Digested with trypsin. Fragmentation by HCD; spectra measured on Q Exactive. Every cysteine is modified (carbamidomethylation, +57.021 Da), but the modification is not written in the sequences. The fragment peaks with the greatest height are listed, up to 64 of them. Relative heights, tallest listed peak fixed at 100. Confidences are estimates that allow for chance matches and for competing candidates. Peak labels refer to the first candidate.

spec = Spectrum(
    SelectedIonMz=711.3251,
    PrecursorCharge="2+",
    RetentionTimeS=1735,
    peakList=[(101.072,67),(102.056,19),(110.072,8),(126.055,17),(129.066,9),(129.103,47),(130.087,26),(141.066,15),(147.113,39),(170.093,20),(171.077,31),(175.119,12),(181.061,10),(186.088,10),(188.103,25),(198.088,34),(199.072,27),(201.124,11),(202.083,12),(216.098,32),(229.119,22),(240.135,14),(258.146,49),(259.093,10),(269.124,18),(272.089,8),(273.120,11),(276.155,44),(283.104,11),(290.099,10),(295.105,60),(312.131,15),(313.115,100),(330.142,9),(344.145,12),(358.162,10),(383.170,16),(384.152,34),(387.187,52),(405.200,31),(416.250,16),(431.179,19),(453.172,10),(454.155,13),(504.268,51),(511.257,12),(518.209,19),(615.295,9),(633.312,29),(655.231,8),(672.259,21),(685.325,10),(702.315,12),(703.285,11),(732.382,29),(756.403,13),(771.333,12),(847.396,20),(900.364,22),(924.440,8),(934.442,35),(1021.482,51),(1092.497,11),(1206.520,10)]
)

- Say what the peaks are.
  y1 = 147.113 | y2 = 276.155 | y3 = 405.200 | y4 = 504.268 | y5 = 633.312 | y6 = 732.382 | y7 = 847.396 | y8 = 934.442 | y9 = 1021.482 | y10 = 1092.497 | b2 = 216.098 | b3 = 330.142 | y1-18 = 129.103 | y1-17 = 130.087 | y2-18 = 258.146 | y3-18 = 387.187 | y5-18 = 615.295 | b2-18 = 198.088 | b2-17 = 199.072 | b3-18 = 312.131 | b3-17 = 313.115 | b4-18 = 383.170 | b4-17 = 384.152 | b7-18 = 672.259 | b8-18 = 771.333 | b9-18 = 900.364 | a1 = 101.072 | a2 = 188.103 | precursor-18(2+) = 702.315 | int NA = 186.088 | int VE-28 = 201.124 | int SN = 202.083 | int VE = 229.119 | int EE = 259.093 | int SSD-18 = 272.089 | int SNA = 273.120 | int SSD = 290.099 | int DVE = 344.145 | int EVE = 358.162 | int SDVE = 431.179 | immonium E = 102.056

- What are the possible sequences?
  QSNASSDVEVEEK (almost certain, 99%)

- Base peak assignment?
  m/z 313.115 is due to b3-17, that is, the first 3 residues (QSN), charge 1+ after loss of ammonia.